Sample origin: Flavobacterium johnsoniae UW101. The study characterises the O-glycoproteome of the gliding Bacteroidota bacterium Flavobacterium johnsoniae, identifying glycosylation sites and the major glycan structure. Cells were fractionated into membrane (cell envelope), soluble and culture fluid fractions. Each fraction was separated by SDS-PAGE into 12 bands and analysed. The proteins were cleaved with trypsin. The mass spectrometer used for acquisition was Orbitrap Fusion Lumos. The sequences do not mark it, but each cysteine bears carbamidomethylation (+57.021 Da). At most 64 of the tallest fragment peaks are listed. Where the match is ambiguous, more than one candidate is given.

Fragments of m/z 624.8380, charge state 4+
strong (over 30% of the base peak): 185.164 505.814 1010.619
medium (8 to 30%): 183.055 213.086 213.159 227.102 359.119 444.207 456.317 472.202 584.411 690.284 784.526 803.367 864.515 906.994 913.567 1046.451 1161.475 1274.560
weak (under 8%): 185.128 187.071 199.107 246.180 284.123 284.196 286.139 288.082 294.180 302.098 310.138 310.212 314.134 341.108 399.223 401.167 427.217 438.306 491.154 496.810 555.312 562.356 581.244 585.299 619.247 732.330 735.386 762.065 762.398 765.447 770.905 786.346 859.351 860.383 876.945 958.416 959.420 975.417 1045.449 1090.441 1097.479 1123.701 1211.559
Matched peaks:
246.180 → y2
456.317 → y4
584.411 → y5
784.526 → y7
913.567 → y8
1010.619 → y9
505.814 → y9++
1123.701 → y10
562.356 → y10++
906.994 → y16++
762.065 → y21+++
213.159 → b2
284.196 → b3
399.223 → b4
438.306 → y4-H2O
496.810 → y9-H2O++
185.164 → a2
185.128 → IA internal
187.071 → AD internal
199.107 → PE-CO internal
227.102 → PE internal
286.139 → DGI internal
288.082 → DDG internal
302.098 → ADD internal
310.212 → PIV internal
314.134 → PES internal
359.119 → ADDG internal
401.167 → DDGI internal
427.217 → LPES internal
491.154 → NM[Oxidation]ND internal
555.312 → PESIK internal
762.398 → y21+++ 13C
Suggested sequence: VIADDGIAKNM[Oxidation]NDLPESIKPIVK
Certainty: 99%
Formula: C109H186N28O36S; Calculated monoisotopic mass: 2495.3305 Da; Error: -3.1 ppm; Explained intensity: 67%; Bonds covered: 11 of 22; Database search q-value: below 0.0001; Source protein: ATP synthase subunit alpha (atpA, A5FL34); Measured neutral mass: 2495.323 Da